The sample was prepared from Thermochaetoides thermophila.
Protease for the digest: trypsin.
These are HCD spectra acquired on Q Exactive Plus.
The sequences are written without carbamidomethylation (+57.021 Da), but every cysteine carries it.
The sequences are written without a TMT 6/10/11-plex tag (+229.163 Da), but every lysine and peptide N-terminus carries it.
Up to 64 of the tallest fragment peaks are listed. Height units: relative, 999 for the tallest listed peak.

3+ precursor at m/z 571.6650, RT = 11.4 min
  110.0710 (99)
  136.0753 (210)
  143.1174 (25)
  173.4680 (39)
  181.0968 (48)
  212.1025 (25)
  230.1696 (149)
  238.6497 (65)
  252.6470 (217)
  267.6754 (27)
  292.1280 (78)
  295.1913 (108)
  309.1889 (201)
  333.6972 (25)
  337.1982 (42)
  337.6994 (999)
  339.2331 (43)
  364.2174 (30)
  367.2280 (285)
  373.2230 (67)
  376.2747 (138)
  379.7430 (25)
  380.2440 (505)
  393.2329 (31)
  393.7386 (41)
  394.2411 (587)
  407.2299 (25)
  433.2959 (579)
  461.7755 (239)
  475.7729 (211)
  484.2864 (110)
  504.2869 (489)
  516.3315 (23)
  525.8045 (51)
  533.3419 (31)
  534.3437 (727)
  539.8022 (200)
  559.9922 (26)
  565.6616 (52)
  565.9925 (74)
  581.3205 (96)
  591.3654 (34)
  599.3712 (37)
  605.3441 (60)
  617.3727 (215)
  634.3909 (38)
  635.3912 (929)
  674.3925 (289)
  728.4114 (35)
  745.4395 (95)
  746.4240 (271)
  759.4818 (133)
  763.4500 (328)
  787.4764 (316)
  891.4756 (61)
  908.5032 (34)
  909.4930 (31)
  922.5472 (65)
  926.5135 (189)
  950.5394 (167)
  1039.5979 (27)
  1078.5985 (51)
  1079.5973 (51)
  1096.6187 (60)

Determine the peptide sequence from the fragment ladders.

The precursor, m/z 571.6650 with charge state 3+, has neutral mass 1711.973 Da.

y-ion ladder, read starting at the C-terminus, from H2O plus a proton (19.018):
y1 376.2747: +357.2569 = K(+229.16)
y2 433.2959: +57.0212 = G
y3 534.3437: +101.0478 = T
y4 635.3912: +101.0475 = T
y5 763.4500: +128.0588 = Q
y6 926.5135: +163.0635 = Y
y7 1039.5979: +113.0844 = L/I
y8 1096.6187: +57.0208 = G
How far from the last y ion to MH+? 616.36 = an unassigned stretch

b ladder from the N-terminus, baseline proton = 1.007:
b1 367.2280: +366.2207 = H with the terminal +229.16
b2 504.2869: +137.0589 = H
b3 617.3727: +113.0858 = L/I
b4 674.3925: +57.0198 = G
b5 787.4764: +113.0839 = L/I
b6 950.5394: +163.0630 = Y
b7 1078.5985: +128.0591 = Q

The spectrum is assigned to HHLGLYQTTGK, calculated mass 1711.978 Da. Telling L from I takes more than these masses.

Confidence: 99%
Fragment assignments: 376.2747 (y1 +K) | 433.2959 (y2 +G) | 534.3437 (y3 +T) | 267.6754 (y3^2) | 635.3912 (y4 +T) | 763.4500 (y5 +Q) | 926.5135 (y6 +Y) | 1039.5979 (y7 +L) | 1096.6187 (y8 +G) | 367.2280 (b1 +H) | 504.2869 (b2 +H) | 252.6470 (b2^2) | 617.3727 (b3 +L) | 309.1889 (b3^2) | 674.3925 (b4 +G) | 337.6994 (b4^2) | 787.4764 (b5 +L) | 394.2411 (b5^2) | 950.5394 (b6 +Y) | 475.7729 (b6^2) | 1078.5985 (b7 +Q) | 539.8022 (b7^2) | 516.3315 (y3-18) | 745.4395 (y5-18) | 746.4240 (y5-17) | 373.2230 (y5-18^2) | 908.5032 (y6-18) | 909.4930 (y6-17) | 1079.5973 (y8-17) | 581.3205 (b8-18^2) | 339.2331 (a1) | 759.4818 (a5) | 922.5472 (a6) | 565.6616 (precursor-18^3) | 565.9925 (precursor-17^3) | 292.1280 (int(YQ)) | 110.0710 (imm H) | 136.0753 (imm Y) | 230.1696 (cleaved tag)